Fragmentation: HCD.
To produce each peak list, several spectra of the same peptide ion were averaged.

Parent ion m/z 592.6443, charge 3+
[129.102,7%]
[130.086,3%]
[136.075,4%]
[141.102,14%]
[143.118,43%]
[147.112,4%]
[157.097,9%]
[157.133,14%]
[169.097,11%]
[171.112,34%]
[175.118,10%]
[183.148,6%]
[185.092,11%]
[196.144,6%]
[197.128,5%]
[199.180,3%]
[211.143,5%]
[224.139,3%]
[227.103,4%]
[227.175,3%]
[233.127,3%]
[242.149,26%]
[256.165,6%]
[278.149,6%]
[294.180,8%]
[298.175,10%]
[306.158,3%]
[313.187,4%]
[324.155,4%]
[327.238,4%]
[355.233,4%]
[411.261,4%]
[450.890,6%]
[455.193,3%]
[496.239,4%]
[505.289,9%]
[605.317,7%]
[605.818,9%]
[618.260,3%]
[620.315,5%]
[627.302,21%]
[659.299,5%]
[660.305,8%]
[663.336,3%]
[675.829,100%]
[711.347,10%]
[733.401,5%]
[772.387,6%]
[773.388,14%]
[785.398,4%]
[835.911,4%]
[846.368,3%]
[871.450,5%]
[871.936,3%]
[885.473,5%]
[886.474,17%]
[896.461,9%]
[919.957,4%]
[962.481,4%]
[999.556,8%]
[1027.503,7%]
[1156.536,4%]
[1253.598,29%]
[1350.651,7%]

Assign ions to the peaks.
{"136.075": "immonium Y", "141.102": "internal-AP-CO", "143.118": "a2", "169.097": "internal-AP", "171.112": "b2", "175.118": "y1", "224.139": "b3-H2O", "227.103": "internal-PE", "242.149": "b3", "256.165": "internal-AIA", "324.155": "internal-PPE", "327.238": "a4", "355.233": "b4", "455.193": "internal-PPEM", "505.289": "y4", "618.260": "internal-PPEMY", "620.315": "y5", "627.302": "y10++", "675.829": "y11++", "711.347": "y12++", "733.401": "y6", "896.461": "y7", "1027.503": "y8", "1156.536": "y9", "1253.598": "y10", "1350.651": "y11"}

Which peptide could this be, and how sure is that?
1. AVAIAPPEMYIDMAKR - almost certain, 99%

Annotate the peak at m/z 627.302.
m/z 627.302 corresponds to y10++, i.e. the last 10 residues (PEMYIDMAKR), charge 2+.

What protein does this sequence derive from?
Triosephosphate isomerase (tpiA, P0A858), residues 37 to 52.